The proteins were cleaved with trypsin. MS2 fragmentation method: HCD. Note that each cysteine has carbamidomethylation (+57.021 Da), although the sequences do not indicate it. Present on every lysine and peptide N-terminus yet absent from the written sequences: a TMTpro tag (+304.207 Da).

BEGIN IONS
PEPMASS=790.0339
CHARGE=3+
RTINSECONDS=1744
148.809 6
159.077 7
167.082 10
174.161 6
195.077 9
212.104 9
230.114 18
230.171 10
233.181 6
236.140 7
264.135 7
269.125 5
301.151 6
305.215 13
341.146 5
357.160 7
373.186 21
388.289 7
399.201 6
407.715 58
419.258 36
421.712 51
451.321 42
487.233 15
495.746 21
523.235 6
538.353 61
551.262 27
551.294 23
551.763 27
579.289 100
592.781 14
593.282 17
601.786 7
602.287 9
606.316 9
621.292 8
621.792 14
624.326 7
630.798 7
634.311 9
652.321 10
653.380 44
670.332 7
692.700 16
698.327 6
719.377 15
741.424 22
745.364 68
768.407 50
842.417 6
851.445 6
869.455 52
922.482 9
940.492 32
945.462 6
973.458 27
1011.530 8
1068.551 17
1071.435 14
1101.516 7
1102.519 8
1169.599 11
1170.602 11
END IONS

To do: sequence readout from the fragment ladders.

Given a precursor m/z of 790.0339 and a charge of 3+, the neutral mass equals 2367.080 Da.

Take water plus a proton (19.018) as the start and read the y series from the C-terminus:
y1 451.321: +432.303 = K(+304.21)
y2 538.353: +87.032 = S
y3 653.380: +115.027 = D
y4 768.407: +115.027 = D
y5 869.455: +101.048 = T
y6 940.492: +71.037 = A
y7 1011.530: +71.038 = A
y8 1068.551: +57.021 = G
y9 1169.599: +101.048 = T
Subtract the last y ion from the whole peptide (MH+): 1198.49 = a gap of unknown composition

Take a proton (1.007) as the start and read the b series from the N-terminus:
b1 419.258: +418.251 = N with the terminal +304.21
b2 579.289: +160.031 = C(+57.02)
b? 1071.435: +492.146 = a gap of unknown composition

Joining the ladders at b 1071.435 and y 1169.599: 128.06 = Q

These steps get as far as NC(492.146 Da)QTGAATDDSK, leaving the gaps open.

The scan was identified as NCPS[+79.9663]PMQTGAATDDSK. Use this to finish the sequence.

492.146: PS[+79.9663]PM, 492.144 by calculation
Whole peptide: calculated 2367.073 Da, measured 2367.080.

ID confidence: secure
Peak identities: y1 = 451.321, y2 = 538.353, y3 = 653.380, y4 = 768.407, y5 = 869.455, y6 = 940.492, y7 = 1011.530, y8 = 1068.551, y9 = 1169.599, b1 = 419.258, b2 = 579.289, b6 = 1071.435, y5-H2O = 851.445, y6-H2O = 922.482, b4-H3PO4 = 745.364, b5-H3PO4 = 842.417, b6-H3PO4 = 973.458, b7-H3PO4 = 1101.516, a2 = 551.294, internal-TG = 159.077, internal-QT-H2O = 212.104, internal-QT = 230.114, internal-TGAA = 301.151, internal-PMQ = 357.160, cleaved tag = 305.215, b7-H3PO4 isotope = 1102.519, y9 isotope = 1170.602